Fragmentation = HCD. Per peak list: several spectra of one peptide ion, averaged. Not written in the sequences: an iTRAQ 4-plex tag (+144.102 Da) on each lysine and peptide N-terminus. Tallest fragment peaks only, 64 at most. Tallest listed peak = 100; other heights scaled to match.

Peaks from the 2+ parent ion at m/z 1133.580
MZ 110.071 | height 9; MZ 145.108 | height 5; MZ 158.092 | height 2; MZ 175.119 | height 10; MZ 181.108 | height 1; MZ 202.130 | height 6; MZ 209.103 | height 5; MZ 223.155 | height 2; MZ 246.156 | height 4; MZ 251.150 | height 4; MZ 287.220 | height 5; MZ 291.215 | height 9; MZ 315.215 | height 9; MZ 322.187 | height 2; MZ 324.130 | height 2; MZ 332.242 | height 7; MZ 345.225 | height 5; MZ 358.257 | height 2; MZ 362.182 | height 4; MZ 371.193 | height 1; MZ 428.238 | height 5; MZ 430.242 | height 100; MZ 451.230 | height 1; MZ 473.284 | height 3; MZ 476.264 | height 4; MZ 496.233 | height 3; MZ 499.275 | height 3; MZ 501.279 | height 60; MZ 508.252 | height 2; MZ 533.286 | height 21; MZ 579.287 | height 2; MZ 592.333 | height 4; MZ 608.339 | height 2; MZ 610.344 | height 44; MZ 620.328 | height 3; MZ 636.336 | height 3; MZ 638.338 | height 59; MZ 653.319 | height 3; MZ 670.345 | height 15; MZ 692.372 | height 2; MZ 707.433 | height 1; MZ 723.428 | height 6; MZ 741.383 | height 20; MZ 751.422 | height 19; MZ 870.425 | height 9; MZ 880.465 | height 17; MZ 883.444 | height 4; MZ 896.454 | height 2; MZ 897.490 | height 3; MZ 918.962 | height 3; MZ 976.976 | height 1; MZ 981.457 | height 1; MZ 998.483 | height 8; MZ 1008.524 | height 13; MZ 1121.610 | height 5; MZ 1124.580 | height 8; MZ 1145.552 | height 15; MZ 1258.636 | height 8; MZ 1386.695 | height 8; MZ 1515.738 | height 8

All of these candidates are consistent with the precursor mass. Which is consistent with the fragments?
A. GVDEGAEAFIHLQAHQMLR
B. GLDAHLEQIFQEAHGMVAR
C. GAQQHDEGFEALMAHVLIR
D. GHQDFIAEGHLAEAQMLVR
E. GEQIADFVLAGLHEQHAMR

Answer: B, GLDAHLEQIFQEAHGMVAR. b and y ions matched to peaks: 4 for A, 24 for B, 2 for C, 2 for D and 2 for E.

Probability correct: 0.99
Fragment matches: 175.119: y1 +R, 246.156: y2 +A, 345.225: y3 +V, 476.264: y4 +M, 533.286: y5 +G, 670.345: y6 +H, 741.383: y7 +A, 870.425: y8 +E, 998.483: y9 +Q, 1145.552: y10 +F, 1258.636: y11 +I, 1386.695: y12 +Q, 1515.738: y13 +E, 883.444: y15 2+ +HL, 918.962: y16 2+ +A, 202.130: b1 +G, 315.215: b2 +L, 430.242: b3 +D, 501.279: b4 +A, 638.338: b5 +H, 751.422: b6 +L, 880.465: b7 +E, 1008.524: b8 +Q, 1121.610: b9 +I, 158.092: y1-NH3, 653.319: y6-NH3, 981.457: y9-NH3, 620.328: b5-H2O, 287.220: a2, 473.284: a4, 610.344: a5, 723.428: a6, 1124.580: precursor-H2O 2+, 181.108: int(AH-CO), 209.103: int(AH), 223.155: int(HL-CO), 251.150: int(HL), 322.187: int(AHL), 324.130: int(DAH), 371.193: int(LEQ), 451.230: int(AHLE), 508.252: int(HLEQ), 110.071: imm(H), 145.108: tag ion